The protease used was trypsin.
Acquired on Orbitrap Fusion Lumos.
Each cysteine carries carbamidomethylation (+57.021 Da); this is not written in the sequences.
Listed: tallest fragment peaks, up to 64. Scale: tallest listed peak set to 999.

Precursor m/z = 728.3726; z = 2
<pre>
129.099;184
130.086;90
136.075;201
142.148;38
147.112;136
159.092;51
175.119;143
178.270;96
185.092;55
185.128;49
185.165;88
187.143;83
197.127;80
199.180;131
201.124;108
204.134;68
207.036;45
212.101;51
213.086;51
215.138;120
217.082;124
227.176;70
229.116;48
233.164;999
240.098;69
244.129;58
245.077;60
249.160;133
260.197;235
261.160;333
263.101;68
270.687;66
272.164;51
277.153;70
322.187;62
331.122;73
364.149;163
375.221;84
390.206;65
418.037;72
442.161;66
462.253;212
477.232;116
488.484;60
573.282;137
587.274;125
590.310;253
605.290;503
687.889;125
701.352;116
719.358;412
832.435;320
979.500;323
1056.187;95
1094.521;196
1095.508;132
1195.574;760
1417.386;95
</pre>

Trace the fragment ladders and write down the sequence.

Precursor m/z = 728.3726, charge = 2+, neutral mass = 1454.731 Da.

The y ions, taken from the C-terminus, build up from water plus a proton (19.018):
y1 147.112: +128.094 = K
y2 260.197: +113.085 = L/I
y3 375.221: +115.024 = D
y4 462.253: +87.032 = S
y5 590.310: +128.057 = Q
y6 719.358: +129.048 = E
y7 832.435: +113.077 = L/I
y8 979.500: +147.065 = F
y9 1094.521: +115.021 = D
y10 1195.574: +101.053 = T
From the last y ion to the whole peptide (MH+): 260.16 = tentatively F + L/I, order unknown

Starting from a proton (1.007), the b series reads from the N-terminus:
b2 261.160: +260.153 = tentatively F + L/I, order unknown
b4 477.232: +216.072 = tentatively D + T, or E + S, order unknown

From these steps alone: {260.153}TDFLEQSDLK. Mass does not tell L from I, so L stands for either.

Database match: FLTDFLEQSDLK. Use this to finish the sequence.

260.153 Da is FL, whose residues add up to 260.152.
The whole peptide comes to 1454.729 Da, against 1454.731 measured.

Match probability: 99%
Fragment matches:
233.164 → a2
1195.574 → y10
719.358 → y6
261.160 → b2
979.500 → y8
832.435 → y7
590.310 → y5
260.197 → y2
462.253 → y4
1094.521 → y9
364.149 → TDF internal
573.282 → y5-NH3
147.112 → y1
217.082 → TD internal
215.138 → LT internal
477.232 → b4
701.352 → y6-H2O
201.124 → DL-CO internal
130.086 → y1-NH3
375.221 → y3
187.143 → LT-CO internal
197.127 → LT-H2O internal
331.122 → QSD internal
263.101 → DF internal
229.116 → DL internal